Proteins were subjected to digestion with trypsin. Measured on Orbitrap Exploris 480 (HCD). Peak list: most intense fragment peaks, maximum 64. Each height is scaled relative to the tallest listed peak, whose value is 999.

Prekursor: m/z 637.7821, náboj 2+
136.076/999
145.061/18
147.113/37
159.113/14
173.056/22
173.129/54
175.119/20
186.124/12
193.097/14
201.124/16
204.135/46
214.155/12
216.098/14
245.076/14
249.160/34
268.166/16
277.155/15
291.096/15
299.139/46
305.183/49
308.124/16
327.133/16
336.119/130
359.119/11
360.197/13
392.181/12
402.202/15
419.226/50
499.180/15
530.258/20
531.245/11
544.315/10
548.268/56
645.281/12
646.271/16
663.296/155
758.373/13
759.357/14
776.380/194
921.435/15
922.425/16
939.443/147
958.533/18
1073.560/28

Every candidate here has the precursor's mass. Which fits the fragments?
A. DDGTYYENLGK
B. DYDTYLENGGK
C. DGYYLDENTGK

C, i.e. DGYYLDENTGK. Matched fragment ions of the b and y series: 2 for A, 2 for B and 11 for C.

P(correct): 99%
Ion assignments: 147.113 = y1 +K, 204.135 = y2 +G, 305.183 = y3 +T, 419.226 = y4 +N, 548.268 = y5 +E, 663.296 = y6 +D, 776.380 = y7 +L, 939.443 = y8 +Y, 173.056 = b2 +DG, 336.119 = b3 +Y, 499.180 = b4 +Y, 186.124 = y2-18, 402.202 = y4-17, 530.258 = y5-18, 531.245 = y5-17, 645.281 = y6-18, 646.271 = y6-17, 758.373 = y7-18, 759.357 = y7-17, 921.435 = y8-18, 922.425 = y8-17, 145.061 = a2, 308.124 = a3, 216.098 = int(NT), 245.076 = int(DE), 249.160 = int(YL-28), 277.155 = int(YL), 299.139 = int(YY-28), 327.133 = int(YY), 359.119 = int(DEN), 392.181 = int(YLD), 136.076 = immonium Y